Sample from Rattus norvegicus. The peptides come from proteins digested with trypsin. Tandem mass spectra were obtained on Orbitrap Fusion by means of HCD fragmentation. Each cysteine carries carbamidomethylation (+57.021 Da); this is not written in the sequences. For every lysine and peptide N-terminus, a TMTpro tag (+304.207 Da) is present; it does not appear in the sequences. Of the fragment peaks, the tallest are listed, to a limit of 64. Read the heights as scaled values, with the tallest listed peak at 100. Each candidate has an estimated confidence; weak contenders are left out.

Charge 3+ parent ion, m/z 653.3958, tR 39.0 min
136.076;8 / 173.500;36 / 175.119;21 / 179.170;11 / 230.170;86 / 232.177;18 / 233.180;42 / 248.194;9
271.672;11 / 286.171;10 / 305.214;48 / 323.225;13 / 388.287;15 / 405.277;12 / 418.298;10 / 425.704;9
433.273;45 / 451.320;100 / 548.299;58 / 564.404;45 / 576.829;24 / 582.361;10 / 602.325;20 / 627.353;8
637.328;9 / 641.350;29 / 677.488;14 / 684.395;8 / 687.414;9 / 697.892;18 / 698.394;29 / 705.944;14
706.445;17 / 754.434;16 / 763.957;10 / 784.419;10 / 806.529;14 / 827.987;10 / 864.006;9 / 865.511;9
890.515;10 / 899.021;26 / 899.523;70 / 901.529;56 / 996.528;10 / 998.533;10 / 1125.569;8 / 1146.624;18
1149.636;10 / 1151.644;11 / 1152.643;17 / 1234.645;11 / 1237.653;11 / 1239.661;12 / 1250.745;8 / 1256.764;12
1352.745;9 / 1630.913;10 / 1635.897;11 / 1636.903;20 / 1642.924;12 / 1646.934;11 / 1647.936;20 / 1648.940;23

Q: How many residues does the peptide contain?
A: The peptide is 9 residues long.

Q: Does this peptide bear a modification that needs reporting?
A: The answer is no.

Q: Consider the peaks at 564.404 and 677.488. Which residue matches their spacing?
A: Observed 113.084, residue mass 113.084, matched to leucine or isoleucine (L/I).

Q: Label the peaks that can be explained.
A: 451.32 y1, 564.40 y2, 677.49 y3, 806.53 y4, 705.94 y7(2+), 433.27 b1, 548.30 b2, 1152.64 b5, 576.83 b5(2+), 641.35 b6(2+), 697.89 b7(2+), 754.43 b8(2+), 405.28 a1, 305.21 cleaved tag, 698.39 b7(2+) M+1, 706.45 y7(2+) M+1

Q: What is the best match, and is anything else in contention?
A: QDGKDEIIK
Certainty: confident, 99%

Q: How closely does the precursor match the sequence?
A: Since the calculated m/z is 653.3961, the error works out to -0.5 ppm.

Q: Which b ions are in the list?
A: b1, b2, b5, b6, b7 and b8.

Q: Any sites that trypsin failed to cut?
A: The number of missed sites is 1: after K4.